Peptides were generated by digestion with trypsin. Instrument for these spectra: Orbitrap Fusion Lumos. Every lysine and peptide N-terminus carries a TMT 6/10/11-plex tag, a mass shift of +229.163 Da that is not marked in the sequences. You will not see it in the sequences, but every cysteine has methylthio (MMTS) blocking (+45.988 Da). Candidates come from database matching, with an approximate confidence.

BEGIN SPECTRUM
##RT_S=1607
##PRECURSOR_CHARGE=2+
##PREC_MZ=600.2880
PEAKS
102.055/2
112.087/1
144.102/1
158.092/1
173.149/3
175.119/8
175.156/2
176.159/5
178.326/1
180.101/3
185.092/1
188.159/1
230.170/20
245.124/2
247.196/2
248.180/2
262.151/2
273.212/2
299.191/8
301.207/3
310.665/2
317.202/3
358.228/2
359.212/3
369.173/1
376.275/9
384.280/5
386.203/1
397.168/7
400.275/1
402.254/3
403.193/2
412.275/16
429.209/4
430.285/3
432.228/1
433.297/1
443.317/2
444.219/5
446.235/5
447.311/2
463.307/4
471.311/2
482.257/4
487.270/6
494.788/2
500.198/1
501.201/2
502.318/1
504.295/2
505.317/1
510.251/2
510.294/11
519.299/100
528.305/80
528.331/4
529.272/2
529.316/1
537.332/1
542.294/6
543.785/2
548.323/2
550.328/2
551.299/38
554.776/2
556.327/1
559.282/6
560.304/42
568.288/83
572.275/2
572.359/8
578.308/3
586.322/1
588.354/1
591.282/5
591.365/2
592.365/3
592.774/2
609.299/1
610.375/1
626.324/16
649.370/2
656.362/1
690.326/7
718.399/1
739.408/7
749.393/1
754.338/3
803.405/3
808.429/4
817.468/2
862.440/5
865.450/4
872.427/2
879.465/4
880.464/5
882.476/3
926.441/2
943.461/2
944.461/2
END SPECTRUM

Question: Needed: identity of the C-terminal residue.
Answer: R = arginine.

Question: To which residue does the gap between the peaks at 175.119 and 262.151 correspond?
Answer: They sit 87.032 apart, and that matches serine (S) (residue mass 87.032).

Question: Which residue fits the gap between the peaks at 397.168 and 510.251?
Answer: The match is leucine or isoleucine (L/I): gap 113.083, residue mass 113.084.

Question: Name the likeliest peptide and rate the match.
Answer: {"S[Phospho]IPM[Oxidation]PSSR": "confident"}

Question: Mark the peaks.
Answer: 112.087 = immonium R-NH3; 158.092 = y1-NH3; 175.119 = y1; 230.170 = tag ion; 245.124 = y2-NH3; 262.151 = y2; 369.173 = a1; 397.168 = b1; 412.275 = b2-H3PO4; 429.209 = y4-NH3; 446.235 = y4; 482.257 = a2; 510.251 = b2; 529.272 = y5-CH4SO; 551.299 = p-H3PO4 2+; 568.288 = p-CH4SO 2+; 591.282 = p-H2O 2+; 626.324 = y6-CH4SO; 656.362 = b4-H3PO4; 690.326 = y6; 739.408 = y7-CH4SO; 754.338 = b4; 803.405 = y7

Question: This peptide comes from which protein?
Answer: Insulin receptor substrate 1 (Irs1, P35569), residues 369 to 376.

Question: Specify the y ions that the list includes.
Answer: y1, y2, y4, y6 and y7.

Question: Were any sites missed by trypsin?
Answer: Missed sites: 0.